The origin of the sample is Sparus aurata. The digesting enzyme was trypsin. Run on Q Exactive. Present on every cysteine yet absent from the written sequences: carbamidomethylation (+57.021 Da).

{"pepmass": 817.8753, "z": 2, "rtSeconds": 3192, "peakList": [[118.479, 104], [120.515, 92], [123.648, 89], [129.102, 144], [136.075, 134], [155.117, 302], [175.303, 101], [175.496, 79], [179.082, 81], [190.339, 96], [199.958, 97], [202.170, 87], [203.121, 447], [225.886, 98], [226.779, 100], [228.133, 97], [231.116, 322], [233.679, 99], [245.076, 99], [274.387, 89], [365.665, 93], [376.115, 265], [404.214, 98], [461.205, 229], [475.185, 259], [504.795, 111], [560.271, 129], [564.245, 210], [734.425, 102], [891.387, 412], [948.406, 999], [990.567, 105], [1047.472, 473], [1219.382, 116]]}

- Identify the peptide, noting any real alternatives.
  VMEDIVGPTECQEK
Assignment confidence: very strong

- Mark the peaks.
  {"129.102": "y_1-H2O+", "203.121": "a_2+", "231.116": "b_2+", "245.076": "int ED", "376.115": "int MED", "404.214": "y_3+", "475.185": "b_4+", "564.245": "y_4+", "891.387": "y_7+", "948.406": "y_8+", "1047.472": "y_9+"}